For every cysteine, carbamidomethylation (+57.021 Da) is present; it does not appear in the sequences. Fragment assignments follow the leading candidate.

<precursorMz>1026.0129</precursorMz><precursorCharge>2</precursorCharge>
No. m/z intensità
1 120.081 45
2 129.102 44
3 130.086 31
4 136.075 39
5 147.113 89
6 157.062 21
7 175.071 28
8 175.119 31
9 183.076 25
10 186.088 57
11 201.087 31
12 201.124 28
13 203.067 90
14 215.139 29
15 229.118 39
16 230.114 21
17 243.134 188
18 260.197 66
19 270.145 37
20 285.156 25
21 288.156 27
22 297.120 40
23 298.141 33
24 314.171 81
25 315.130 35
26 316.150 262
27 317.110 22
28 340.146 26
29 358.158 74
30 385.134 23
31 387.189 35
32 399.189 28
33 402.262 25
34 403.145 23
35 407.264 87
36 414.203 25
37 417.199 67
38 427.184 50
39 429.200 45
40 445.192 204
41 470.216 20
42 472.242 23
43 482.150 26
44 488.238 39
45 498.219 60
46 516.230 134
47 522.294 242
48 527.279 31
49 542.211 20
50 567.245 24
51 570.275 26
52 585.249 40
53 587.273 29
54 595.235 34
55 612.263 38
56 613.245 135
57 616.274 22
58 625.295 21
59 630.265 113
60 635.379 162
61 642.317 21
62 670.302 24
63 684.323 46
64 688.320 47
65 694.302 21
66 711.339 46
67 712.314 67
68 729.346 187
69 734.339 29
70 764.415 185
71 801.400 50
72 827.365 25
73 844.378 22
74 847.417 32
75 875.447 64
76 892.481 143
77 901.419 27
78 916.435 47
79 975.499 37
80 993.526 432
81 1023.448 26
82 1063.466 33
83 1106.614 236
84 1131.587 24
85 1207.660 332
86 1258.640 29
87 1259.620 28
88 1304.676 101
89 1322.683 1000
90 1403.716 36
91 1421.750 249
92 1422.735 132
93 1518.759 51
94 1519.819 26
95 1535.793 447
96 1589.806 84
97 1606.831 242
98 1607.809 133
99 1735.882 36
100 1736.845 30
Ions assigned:
147.113 → y(1)
260.197 → y(2)
407.264 → y(3)
522.294 → y(4)
635.379 → y(5)
764.415 → y(6)
892.481 → y(7)
993.526 → y(8)
1106.614 → y(9)
1207.660 → y(10)
1322.683 → y(11)
1421.750 → y(12)
1535.793 → y(13)
1606.831 → y(14)
1735.882 → y(15)
203.067 → b(2)
316.150 → b(3)
445.192 → b(4)
516.230 → b(5)
630.265 → b(6)
729.346 → b(7)
844.378 → b(8)
129.102 → y(1)-H2O
130.086 → y(1)-NH3
875.447 → y(7)-NH3
975.499 → y(8)-H2O
1304.676 → y(11)-H2O
1518.759 → y(13)-NH3
1589.806 → y(14)-NH3
298.141 → b(3)-H2O
427.184 → b(4)-H2O
498.219 → b(5)-H2O
612.263 → b(6)-H2O
613.245 → b(6)-NH3
711.339 → b(7)-H2O
712.314 → b(7)-NH3
175.071 → a(2)
288.156 → a(3)
417.199 → a(4)
488.238 → a(5)
183.076 → internal-EA-H2O
186.088 → internal-AN
201.087 → internal-EA
201.124 → internal-DL-CO
215.139 → internal-TL
229.118 → internal-DL
230.114 → internal-TQ
243.134 → internal-LE
285.156 → internal-ANV
297.120 → internal-EAN-H2O
314.171 → internal-LEA
315.130 → internal-EAN
429.200 → internal-DLEA
472.242 → internal-LTQE
120.081 → immonium F
Interpretation: SDLEANVDTLTQEIDFLK - 0.99
Error: +0.3 ppm
Explained intensity: 81%
Bonds covered: 16 of 17
Taxon: Homo sapiens
Order not shown by the fragments: S1-D2

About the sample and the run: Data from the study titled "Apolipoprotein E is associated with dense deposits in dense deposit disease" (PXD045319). Sample species: Homo sapiens. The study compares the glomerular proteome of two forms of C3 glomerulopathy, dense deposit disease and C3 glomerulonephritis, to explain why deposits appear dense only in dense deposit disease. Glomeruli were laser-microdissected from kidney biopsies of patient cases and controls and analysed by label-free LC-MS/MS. Conditions of this sample: material: laser-microdissected glomeruli (FFPE kidney biopsy). The protease used was trypsin.